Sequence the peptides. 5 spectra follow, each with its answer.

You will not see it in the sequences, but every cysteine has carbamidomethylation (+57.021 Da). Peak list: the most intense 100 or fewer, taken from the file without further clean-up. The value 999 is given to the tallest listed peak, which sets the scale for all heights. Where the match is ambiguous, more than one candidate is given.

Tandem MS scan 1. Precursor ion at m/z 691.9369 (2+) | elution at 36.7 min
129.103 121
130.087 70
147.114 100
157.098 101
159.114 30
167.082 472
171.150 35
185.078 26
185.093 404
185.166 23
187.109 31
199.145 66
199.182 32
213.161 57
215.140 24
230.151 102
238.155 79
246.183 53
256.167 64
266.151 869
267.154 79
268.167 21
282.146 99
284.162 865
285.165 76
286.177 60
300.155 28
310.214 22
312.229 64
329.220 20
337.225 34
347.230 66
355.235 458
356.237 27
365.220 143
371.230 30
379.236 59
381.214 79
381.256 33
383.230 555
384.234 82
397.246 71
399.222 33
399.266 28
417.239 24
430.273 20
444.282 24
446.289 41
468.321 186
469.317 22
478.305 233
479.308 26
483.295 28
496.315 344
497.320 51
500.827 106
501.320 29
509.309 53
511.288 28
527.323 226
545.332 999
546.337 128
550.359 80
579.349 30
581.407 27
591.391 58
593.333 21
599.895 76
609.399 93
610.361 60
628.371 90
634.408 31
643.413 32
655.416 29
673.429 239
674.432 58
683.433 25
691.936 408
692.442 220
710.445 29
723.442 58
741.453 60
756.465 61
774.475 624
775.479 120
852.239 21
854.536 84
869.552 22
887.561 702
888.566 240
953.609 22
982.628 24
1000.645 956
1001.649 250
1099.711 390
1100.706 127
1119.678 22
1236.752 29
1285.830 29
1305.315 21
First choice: PSVVLITKPTTVK
Estimated probability: 99%
Next best: none in contention
Source protein: C2 domain-containing protein 2 (C2CD2, Q9Y426)
Organism: Homo sapiens
Peak annotations: 129.103 y_1-H2O | 130.087 y_1-NH3 | 147.114 y_1 | 157.098 a_2 | 159.114 int. SV-CO | 167.082 b_2-H2O | 171.150 int. VV-CO | 185.093 b_2 | 185.166 int. VL-CO | 187.109 int. SV | 199.145 int. VV | 213.161 int. VL | 215.140 int. IT | 230.151 int. TK | 246.183 y_2 | 256.167 a_3 | 266.151 b_3-H2O | 267.154 b_3-H2O isotope | 268.167 int. SVV-H2O | 282.146 int. PTT-H2O | 284.162 b_3 | 285.165 b_3 isotope | 286.177 int. SVV | 300.155 int. PTT | 312.229 int. VVL | 329.220 y_3-H2O | 347.230 y_3 | 355.235 a_4 | 356.237 a_4 isotope | 365.220 b_4-H2O | 383.230 b_4 | 384.234 b_4 isotope | 399.222 int. PTTV | 430.273 y_4-H2O | 444.282 y_8 2+ | 468.321 a_5 | 478.305 b_5-H2O | 479.308 b_5-H2O isotope | 496.315 b_5 | 497.320 b_5 isotope | 500.827 y_9 2+ | 527.323 y_5-H2O | 545.332 y_5 | 546.337 y_5 isotope | 550.359 y_10 2+ | 581.407 a_6 | 591.391 b_6-H2O | 599.895 y_11 2+ | 609.399 b_6 | 634.408 y_12-H2O 2+ | 643.413 y_12 2+ | 655.416 y_6-H2O | 673.429 y_6 | 674.432 y_6 isotope | 683.433 precursor-NH3 2+ | 691.936 precursor 2+ | 692.442 precursor 2+ isotope | 710.445 b_7 | 756.465 y_7-H2O | 774.475 y_7 | 775.479 y_7 isotope | 869.552 y_8-H2O | 887.561 y_8 | 888.566 y_8 isotope | 982.628 y_9-H2O | 1000.645 y_9 | 1001.649 y_9 isotope | 1099.711 y_10 | 1100.706 y_10 isotope | 1119.678 b_11-H2O | 1236.752 b_12 | 1285.830 y_12

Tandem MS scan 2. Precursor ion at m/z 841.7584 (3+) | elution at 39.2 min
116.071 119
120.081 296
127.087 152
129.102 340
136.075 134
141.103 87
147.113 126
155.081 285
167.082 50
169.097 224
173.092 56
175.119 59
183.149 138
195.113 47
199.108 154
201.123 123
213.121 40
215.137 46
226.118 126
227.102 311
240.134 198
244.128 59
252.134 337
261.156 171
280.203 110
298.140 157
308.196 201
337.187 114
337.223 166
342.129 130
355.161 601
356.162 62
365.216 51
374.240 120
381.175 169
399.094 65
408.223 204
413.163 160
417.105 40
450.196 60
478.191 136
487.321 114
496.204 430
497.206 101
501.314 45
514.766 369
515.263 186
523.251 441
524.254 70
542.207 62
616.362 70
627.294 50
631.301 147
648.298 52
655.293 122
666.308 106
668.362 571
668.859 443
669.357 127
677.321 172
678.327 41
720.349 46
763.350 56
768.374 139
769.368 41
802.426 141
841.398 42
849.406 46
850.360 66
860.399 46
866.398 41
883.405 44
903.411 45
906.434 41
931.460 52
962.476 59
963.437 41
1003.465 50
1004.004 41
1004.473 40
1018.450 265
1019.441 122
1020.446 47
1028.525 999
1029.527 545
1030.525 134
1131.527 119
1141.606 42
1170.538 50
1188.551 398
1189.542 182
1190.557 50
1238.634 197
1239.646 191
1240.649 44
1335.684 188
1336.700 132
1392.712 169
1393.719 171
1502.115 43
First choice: PAPAADPGPEDIGPPIPEADELLNK
Estimated probability: 99%
Next best: none in contention
Source protein: AP-2 complex subunit alpha-1 (AP2A1, O95782)
Organism: Homo sapiens
Peak annotations: 129.102 y_1-H2O | 141.103 a_2 | 147.113 y_1 | 169.097 b_2 | 240.134 int. APA | 244.128 y_2-NH3 | 252.134 int. PGP | 261.156 y_2 | 298.140 int. PEA | 308.196 int. PPI | 337.187 b_4 | 342.129 int. PED | 355.161 int. PAAD | 356.162 int. PAAD isotope | 365.216 int. IGPP | 374.240 y_3 | 381.175 int. PGPE | 408.223 b_5 | 413.163 int. PEAD | 487.321 y_4 | 496.204 int. PGPED | 497.206 int. PGPED isotope | 514.766 y_9 2+ | 515.263 y_9 2+ isotope | 523.251 b_6 | 524.254 b_6 isotope | 542.207 int. PEADE | 616.362 y_5 | 655.293 int. PEADEL | 668.362 y_12 2+ | 668.859 y_12 2+ isotope | 669.357 y_12 2+ 2nd isotope | 677.321 b_8 | 678.327 b_8 isotope | 802.426 y_7 | 903.411 b_10 | 931.460 y_8 | 1018.450 b_11 | 1028.525 y_9 | 1029.527 y_9 isotope | 1030.525 y_9 2nd isotope | 1131.527 b_12 | 1141.606 y_10 | 1170.538 b_13-H2O | 1188.551 b_13

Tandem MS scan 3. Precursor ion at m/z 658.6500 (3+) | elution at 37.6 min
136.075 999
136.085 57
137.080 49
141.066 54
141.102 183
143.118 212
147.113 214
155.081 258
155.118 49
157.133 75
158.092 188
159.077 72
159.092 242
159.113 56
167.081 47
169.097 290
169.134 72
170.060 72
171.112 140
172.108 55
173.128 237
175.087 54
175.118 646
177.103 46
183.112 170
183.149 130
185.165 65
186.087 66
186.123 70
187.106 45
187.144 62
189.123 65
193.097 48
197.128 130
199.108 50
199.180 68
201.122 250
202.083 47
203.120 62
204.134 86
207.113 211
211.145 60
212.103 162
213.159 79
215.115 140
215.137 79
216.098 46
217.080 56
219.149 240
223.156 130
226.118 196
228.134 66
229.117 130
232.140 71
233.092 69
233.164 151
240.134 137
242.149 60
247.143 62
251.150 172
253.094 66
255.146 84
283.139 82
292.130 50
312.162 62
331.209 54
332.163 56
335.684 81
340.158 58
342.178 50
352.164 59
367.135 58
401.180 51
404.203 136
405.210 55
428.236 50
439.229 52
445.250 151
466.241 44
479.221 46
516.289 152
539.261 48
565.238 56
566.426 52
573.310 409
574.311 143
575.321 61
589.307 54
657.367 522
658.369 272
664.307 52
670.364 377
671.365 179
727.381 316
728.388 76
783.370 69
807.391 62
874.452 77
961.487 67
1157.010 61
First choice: VTGYGGFPAYSFGPGANVGR
Estimated probability: 99%
Next best: none in contention
Source protein: Collagen alpha-1(XV) chain (COL15A1, P39059)
Organism: Homo sapiens
Peak annotations: 136.075 imm(Y) | 137.080 imm(Y) isotope | 158.092 y_1-NH3 | 173.128 a_2 | 175.118 y_1 | 183.112 b_2-H2O | 201.122 b_2 | 212.103 int. GPG | 215.115 y_2-NH3 | 226.118 int. PGA | 232.140 y_2 | 240.134 b_3-H2O | 283.139 int. GPGA | 292.130 int. SFG | 331.209 y_3 | 332.163 int. PAY | 335.684 y_7 2+ | 340.158 int. PGAN | 342.178 int. GANV | 439.229 int. PGANV | 445.250 y_4 | 516.289 y_5 | 573.310 y_6 | 574.311 y_6 isotope | 664.307 b_7-H2O | 670.364 y_7 | 671.365 y_7 isotope | 727.381 y_8 | 728.388 y_8 isotope | 874.452 y_9 | 961.487 y_10

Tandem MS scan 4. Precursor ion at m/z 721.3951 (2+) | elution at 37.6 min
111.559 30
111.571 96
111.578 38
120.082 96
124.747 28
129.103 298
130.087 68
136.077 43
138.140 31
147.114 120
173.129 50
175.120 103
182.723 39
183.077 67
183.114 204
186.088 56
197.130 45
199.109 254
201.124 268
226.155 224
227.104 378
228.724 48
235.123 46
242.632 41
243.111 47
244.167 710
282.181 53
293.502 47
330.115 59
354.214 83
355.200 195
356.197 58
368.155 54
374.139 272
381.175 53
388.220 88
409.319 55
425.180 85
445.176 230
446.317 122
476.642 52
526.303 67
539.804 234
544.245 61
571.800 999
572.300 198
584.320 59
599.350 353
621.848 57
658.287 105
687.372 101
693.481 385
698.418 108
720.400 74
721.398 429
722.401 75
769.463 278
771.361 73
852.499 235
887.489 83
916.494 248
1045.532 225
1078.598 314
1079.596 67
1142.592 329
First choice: ISVPEM[+15.9949]AVNIQPK
Estimated probability: 99%
Next best: none in contention
Source protein: C2 domain-containing protein 2 (C2CD2, Q9Y426)
Organism: Homo sapiens
Peak annotations: 129.103 y_1-H2O | 130.087 y_1-NH3 | 147.114 y_1 | 173.129 a_2 | 183.114 b_2-H2O | 197.130 int. VP | 199.109 int. PE-CO | 201.124 b_2 | 226.155 y_2-H2O | 227.104 int. PE | 244.167 y_2 | 282.181 b_3-H2O | 354.214 y_3-H2O | 355.200 y_3-NH3 | 356.197 int. NIQ | 374.139 int. PEM[+15.9949] | 445.176 int. PEM[+15.9949]A | 539.804 y_10-CH4SO 2+ | 544.245 int. PEM[+15.9949]AV | 571.800 y_10 2+ | 572.300 y_10 2+ isotope | 599.350 y_5 | 658.287 int. PEM[+15.9949]AVN | 698.418 y_6 | 769.463 y_7 | 852.499 y_8-CH4SO | 916.494 y_8 | 1045.532 y_9 | 1078.598 y_10-CH4SO | 1079.596 y_10-CH4SO isotope | 1142.592 y_10

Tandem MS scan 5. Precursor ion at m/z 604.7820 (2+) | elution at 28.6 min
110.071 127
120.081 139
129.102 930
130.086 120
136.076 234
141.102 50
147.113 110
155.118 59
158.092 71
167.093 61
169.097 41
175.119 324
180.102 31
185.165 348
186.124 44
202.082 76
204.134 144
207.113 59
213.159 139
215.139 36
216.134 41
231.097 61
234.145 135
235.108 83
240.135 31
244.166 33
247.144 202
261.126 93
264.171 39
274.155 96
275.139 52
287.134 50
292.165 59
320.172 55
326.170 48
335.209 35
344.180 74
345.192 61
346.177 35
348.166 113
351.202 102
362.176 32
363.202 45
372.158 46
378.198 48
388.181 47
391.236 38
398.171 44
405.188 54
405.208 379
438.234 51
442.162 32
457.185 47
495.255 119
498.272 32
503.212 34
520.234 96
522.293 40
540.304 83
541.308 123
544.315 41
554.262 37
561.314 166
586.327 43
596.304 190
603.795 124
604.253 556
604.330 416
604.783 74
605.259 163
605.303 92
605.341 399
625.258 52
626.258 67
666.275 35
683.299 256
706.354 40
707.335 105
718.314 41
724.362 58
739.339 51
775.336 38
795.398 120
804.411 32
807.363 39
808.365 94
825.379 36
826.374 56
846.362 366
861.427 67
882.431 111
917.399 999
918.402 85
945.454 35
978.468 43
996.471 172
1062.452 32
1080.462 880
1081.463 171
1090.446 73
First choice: KYAYYDTER
Estimated probability: 99%
Next best: none in contention
Source protein: Eukaryotic translation initiation factor 3 subunit F (EIF3F, O00303)
Organism: Homo sapiens
Peak annotations: 136.076 imm(Y) | 158.092 y_1-NH3 | 175.119 y_1 | 264.171 a_2 | 274.155 b_2-H2O | 275.139 b_2-NH3 | 287.134 y_2-NH3 | 292.165 b_2 | 335.209 a_3 | 345.192 b_3-H2O | 346.177 b_3-NH3 | 363.202 b_3 | 388.181 y_3-NH3 | 398.171 int. YAY | 405.208 y_3 | 442.162 int. YYD | 503.212 y_4-NH3 | 520.234 y_4 | 604.783 precursor 2+ | 666.275 y_5-NH3 | 683.299 y_5 | 846.362 y_6 | 917.399 y_7 | 918.402 y_7 isotope | 1062.452 y_8-H2O | 1080.462 y_8 | 1081.463 y_8 isotope

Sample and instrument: Species of origin: Homo sapiens. Fragmentation method: HCD.